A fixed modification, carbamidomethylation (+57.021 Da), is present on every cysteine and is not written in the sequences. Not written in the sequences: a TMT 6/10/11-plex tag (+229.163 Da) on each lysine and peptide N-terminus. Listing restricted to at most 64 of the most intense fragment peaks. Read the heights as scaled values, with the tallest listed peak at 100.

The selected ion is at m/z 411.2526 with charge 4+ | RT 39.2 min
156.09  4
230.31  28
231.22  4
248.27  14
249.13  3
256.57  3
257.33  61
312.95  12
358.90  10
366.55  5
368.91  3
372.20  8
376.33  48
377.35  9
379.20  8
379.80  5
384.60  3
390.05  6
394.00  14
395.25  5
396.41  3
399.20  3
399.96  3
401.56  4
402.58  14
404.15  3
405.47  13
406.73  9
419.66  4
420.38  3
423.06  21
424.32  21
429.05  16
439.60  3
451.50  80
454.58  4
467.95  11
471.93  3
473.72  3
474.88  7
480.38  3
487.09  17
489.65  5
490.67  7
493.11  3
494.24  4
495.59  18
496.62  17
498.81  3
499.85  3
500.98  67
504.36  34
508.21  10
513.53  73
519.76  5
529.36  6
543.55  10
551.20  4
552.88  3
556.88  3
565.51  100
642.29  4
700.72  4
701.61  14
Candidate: EKANVEHK (confidence 95%)
Formula: C64[13C]12H127N16[15N]3O20
Calculated mass: 1640.9818 Da
Backbone bonds with an ion: 5 of 7
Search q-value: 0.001
Organism: Paratrimastix pyriformis
Neutral mass: 1640.981 Da
Order not fixed by the main ion series: E1-K2, A3-N4
Fragment matches: 257.33 y2++, 358.90 b2++, 376.33 y1+, 377.35 y1+ 13C, 451.50 b4++, 500.98 b5++, 513.53 y2+, 565.51 b6++

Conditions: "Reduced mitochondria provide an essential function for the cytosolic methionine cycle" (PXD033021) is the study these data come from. The specimen is from Paratrimastix pyriformis. Enzyme used for proteolysis: trypsin. Fragmentation was carried out by CID, with Orbitrap Fusion as the instrument. Fragment tolerance: 0.5 m/z.